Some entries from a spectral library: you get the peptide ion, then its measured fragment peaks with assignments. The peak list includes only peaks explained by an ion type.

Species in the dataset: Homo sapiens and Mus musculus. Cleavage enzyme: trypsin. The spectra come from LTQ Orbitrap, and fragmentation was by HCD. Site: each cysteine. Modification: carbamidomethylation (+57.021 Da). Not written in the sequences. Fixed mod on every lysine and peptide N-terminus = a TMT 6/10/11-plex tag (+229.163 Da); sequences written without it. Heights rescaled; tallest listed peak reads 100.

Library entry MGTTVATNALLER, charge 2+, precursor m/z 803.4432
158.09	14 y(1)-NH3
175.12	87 y(1)
230.17	100 intact tag
287.13	14 y(2)-NH3
333.22	16 a(1)
361.21	16 b(1)
418.23	9 b(2)
519.28	11 b(3)
620.33	30 b(4)
719.39	33 b(5)
790.43	26 b(6)
887.49	13 y(8)
891.48	12 b(7)
986.56	9 y(9)
1005.52	18 b(8)
1076.56	20 b(9)
1245.68	25 y(12)
ID confidence: 99%

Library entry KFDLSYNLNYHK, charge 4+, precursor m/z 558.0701
110.07	28 immonium H
136.08	64 immonium Y
228.13	6 int. NL
230.17	62 intact tag
257.17	32 y(2)(2+)
338.70	6 y(3)(2+)
376.28	77 y(1)
425.26	62 b(3)(2+)
481.81	17 b(4)(2+)
513.33	48 y(2)
516.32	17 b(5)-H2O(2+)
525.32	64 b(5)(2+)
597.85	8 b(6)-H2O(2+)
606.85	39 b(6)(2+)
663.88	100 b(7)(2+)
676.40	16 y(3)
720.42	13 b(8)(2+)
720.92	14 b(8)(2+) iso1
777.44	13 b(9)(2+)
777.94	15 b(9)(2+) iso1
790.44	8 y(4)
849.52	8 b(3)
1049.64	6 b(5)
ID confidence: 99%

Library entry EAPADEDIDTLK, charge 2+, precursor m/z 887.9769
141.10	6 int. AP-CO
169.10	8 int. AP
230.17	93 intact tag
284.12	15 int. PAD
331.22	46 a(1)
359.21	100 b(1)
360.10	6 int. DED
376.28	49 y(1)
402.26	32 a(2)
413.17	9 int. PADE
430.25	51 b(2)
489.36	19 y(2)
527.30	7 b(3)
528.19	26 int. PADED
570.35	5 a(4)
590.41	46 y(3)
598.34	7 b(4)
705.43	19 y(4)
713.37	37 b(5)
818.52	18 y(5)
842.41	8 b(6)
933.54	8 y(6)
957.44	45 b(7)
1062.59	10 y(7)
1070.52	5 b(8)
1177.61	6 y(8)
1185.55	23 b(9)
1286.59	5 b(10)
1345.70	14 y(10)
ID confidence: 99%